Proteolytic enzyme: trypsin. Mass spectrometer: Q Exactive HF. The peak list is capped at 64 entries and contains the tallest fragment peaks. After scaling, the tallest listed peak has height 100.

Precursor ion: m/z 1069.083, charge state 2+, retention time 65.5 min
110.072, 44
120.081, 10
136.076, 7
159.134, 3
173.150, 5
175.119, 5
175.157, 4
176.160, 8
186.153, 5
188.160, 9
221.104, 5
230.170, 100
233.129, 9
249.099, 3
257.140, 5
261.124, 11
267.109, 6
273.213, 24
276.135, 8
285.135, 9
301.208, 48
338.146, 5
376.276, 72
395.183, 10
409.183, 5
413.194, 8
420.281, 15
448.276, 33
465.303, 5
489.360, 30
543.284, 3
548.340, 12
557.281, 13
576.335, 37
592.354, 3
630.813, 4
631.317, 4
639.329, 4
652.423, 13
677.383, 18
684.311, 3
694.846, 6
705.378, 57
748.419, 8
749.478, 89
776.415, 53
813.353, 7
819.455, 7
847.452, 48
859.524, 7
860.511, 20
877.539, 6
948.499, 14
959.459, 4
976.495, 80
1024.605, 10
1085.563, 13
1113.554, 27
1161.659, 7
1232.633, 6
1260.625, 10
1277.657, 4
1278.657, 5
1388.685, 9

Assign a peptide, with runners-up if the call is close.
#1 (tmt)-AFQEAAEHFQPYIK(tmt) [high]

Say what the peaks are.
intact tag at 230.170 | y(4) at 749.478 | b(7) at 976.495 | y(1) at 376.276 | b(4) at 705.378 | b(5) at 776.415 | b(1) at 301.208 | b(6) at 847.452 | Imm-H at 110.072 | b(3) at 576.335 | b(2) at 448.276 | y(2) at 489.360 | b(8) at 1113.554 | a(1) at 273.213 | y(5)-NH3 at 860.511 | a(4) at 677.383 | a(2) at 420.281 | a(7) at 948.499 | y(3) at 652.423 | b(8) 2+ at 557.281 | a(8) at 1085.563 | a(3) at 548.340 | internal PY at 261.124 | y(6) at 1024.605 | Imm-F at 120.081 | b(9) at 1260.625 | internal HF at 285.135 | b(10) at 1388.685 | internal PY-CO at 233.129 | a(5) at 748.419 | internal HFQ at 413.194 | internal FQ at 276.135 | a(6) at 819.455 | y(7) at 1161.659 | Imm-Y at 136.076 | a(9) at 1232.633 | b(10) 2+ at 694.846 | internal EH at 267.109 | y(5) at 877.539 | internal AEH at 338.146 | internal HF-CO at 257.140 | internal AAEH at 409.183 | b(9) 2+ isotope at 631.317 | b(9) 2+ at 630.813 | internal EH-H2O at 249.099